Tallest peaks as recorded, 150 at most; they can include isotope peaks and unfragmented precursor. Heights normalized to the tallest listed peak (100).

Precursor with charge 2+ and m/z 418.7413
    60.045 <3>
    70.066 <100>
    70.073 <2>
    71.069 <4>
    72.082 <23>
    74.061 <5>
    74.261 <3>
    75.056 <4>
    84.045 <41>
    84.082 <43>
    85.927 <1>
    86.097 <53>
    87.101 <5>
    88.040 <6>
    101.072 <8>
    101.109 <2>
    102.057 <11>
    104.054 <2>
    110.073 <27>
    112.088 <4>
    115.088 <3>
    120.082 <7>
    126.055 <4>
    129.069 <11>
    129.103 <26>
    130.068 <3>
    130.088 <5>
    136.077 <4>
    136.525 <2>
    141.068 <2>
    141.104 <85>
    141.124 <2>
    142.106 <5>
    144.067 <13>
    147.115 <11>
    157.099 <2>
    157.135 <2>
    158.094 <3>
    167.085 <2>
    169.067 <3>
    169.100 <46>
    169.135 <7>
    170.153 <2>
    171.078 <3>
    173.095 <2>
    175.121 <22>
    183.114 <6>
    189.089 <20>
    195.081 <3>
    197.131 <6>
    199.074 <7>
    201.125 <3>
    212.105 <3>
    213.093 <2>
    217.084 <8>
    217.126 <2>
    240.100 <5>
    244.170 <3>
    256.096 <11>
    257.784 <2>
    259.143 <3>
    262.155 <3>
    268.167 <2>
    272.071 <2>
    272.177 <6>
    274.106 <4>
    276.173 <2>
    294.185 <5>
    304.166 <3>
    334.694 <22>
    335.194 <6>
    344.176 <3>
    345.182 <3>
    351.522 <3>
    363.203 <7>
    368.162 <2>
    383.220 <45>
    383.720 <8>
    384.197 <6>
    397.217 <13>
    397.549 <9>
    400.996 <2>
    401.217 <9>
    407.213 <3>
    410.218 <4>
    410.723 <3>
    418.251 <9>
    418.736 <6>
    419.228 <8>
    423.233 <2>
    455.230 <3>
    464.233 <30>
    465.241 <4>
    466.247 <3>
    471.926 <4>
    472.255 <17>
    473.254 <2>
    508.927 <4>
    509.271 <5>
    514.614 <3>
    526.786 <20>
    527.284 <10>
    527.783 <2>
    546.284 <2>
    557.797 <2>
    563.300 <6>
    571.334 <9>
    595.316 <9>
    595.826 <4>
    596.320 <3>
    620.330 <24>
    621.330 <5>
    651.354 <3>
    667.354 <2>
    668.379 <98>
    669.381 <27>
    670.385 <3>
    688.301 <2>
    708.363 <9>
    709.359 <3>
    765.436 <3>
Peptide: APPVAPER
Conf.: almost certain, 99%
Also possible: nothing close
Modifications: none; Elemental formula: C37H61N11O11; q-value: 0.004; Protein's organism: Homo sapiens; Measured neutral mass: 835.468 Da; Peptide ends: one end was not made by the enzyme
Peak identities: 70.066 Imm-P | 668.379 y6 | 141.104 a2 | 169.100 b2 | 383.220 y7(2+) | 84.045 Imm-E-18 | 669.381 y6+i | 72.082 Imm-V | 334.694 y6(2+) | 175.121 y1 | 472.255 y4 | 102.057 Imm-E | 571.334 y5 | 401.217 y3 | 383.720 y7(2+)+i | 169.135 int(PV-28) | 335.194 y6(2+)+i | 197.131 int(PV) | 384.197 y3-17 | 418.736 prec(2+) | 142.106 a2+i | 294.185 int(PPV) | 410.218 prec-17(2+) | 112.088 Imm-R-17 | 71.069 Imm-P+i | 158.094 y1-17 | 304.166 y2 | 651.354 y6-17 | 670.385 y6+2i | 410.723 prec-17(2+)+i | 765.436 y7 | 455.230 y4-17 | 473.254 y4+i | 268.167 int(PVA)

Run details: This sample is of Homo sapiens origin. Recorded for this sample: strain: HK-2; material: cells. Digestion of the proteins employed trypsin. Spectra were acquired by HCD fragmentation; the instrument was Q Exactive.